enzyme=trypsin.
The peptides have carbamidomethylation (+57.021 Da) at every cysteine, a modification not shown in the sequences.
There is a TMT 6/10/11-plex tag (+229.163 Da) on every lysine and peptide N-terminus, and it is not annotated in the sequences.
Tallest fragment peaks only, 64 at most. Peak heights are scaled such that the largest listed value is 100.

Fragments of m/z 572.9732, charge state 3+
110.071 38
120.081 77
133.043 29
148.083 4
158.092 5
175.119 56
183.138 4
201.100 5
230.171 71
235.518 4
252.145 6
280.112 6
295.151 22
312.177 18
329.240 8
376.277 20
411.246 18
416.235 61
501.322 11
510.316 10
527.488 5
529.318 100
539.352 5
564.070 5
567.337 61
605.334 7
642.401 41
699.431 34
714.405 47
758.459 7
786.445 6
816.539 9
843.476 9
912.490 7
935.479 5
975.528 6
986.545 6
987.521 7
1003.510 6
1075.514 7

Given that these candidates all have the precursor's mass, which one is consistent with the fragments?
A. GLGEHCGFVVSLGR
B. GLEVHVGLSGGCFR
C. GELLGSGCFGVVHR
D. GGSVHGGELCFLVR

C (GELLGSGCFGVVHR).

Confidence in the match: confident, 99%
Identified fragments: y1 at 175.119, y2 at 312.177, y3 at 411.246, y4 at 510.316, y5 at 567.337, y6 at 714.405, y10 at 1075.514, b2 at 416.235, b3 at 529.318, b4 at 642.401, b5 at 699.431, b6 at 786.445, b7 at 843.476, b8 at 1003.510, y1-NH3 at 158.092, y2-NH3 at 295.151, a3 at 501.322, a6 at 758.459, immonium H at 110.071, immonium F at 120.081, immonium C(cam) at 133.043, cleaved tag at 230.171